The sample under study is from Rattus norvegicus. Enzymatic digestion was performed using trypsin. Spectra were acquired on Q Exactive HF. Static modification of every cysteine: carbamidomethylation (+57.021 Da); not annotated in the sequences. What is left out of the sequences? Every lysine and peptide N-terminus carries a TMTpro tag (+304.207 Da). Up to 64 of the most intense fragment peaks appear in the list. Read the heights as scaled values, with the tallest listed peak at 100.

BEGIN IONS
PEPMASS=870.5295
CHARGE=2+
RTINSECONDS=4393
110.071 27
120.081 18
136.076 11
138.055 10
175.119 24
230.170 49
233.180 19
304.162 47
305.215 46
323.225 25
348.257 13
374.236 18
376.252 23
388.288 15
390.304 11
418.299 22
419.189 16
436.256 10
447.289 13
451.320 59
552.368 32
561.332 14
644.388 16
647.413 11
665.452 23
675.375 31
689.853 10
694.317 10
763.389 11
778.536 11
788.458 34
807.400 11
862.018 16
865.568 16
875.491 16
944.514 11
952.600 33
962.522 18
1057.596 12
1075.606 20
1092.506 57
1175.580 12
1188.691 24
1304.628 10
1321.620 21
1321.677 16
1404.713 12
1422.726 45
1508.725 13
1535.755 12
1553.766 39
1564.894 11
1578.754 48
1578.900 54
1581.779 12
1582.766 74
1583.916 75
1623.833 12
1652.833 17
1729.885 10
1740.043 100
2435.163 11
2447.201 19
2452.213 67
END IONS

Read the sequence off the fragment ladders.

With a charge of 2+, the precursor at m/z 870.5295 amounts to 1739.044 Da as a neutral molecule.

y ladder, starting at 19.018 for water plus a proton, read from the C-terminus:
y1 451.320: +432.302 = K(+304.21)
y2 552.368: +101.048 = T
y3 665.452: +113.084 = L/I
y4 778.536: +113.084 = L/I
y5 865.568: +87.032 = S
y6 952.600: +87.032 = S
The whole peptide (MH+) lies 787.45 above the last y ion, matching a stretch of undetermined residues

Reading from the N-terminal end, the b series starts at a proton (1.007):
b1 376.252: +375.245 = A with the terminal +304.21
b2 447.289: +71.037 = A
b3 561.332: +114.043 = N
b4 675.375: +114.043 = N
b5 788.458: +113.083 = L/I
b6 875.491: +87.033 = S
b7 962.522: +87.031 = S
b8 1075.606: +113.084 = L/I
b9 1188.691: +113.085 = L/I
From the last b ion up to MH+ less water: 533.35 = a gap that may be K(+304.21) + T (this step gives no order)

The peptide matched here is AANNISSLLTK; its mass is calculated as 1739.044 Da. The mass differences alone cannot distinguish L from I.

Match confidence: 0.99
Peak annotations: 305.215 = whole tag, 348.257 = a1, 376.252 = b1, 447.289 = b2, 451.320 = y1, 552.368 = y2, 561.332 = b3, 665.452 = y3, 675.375 = b4, 778.536 = y4, 788.458 = b5, 862.018 = prec-NH3 2+, 865.568 = y5, 875.491 = b6, 944.514 = b7-H2O, 952.600 = y6, 962.522 = b7, 1057.596 = b8-H2O, 1075.606 = b8, 1188.691 = b9, 1740.043 = prec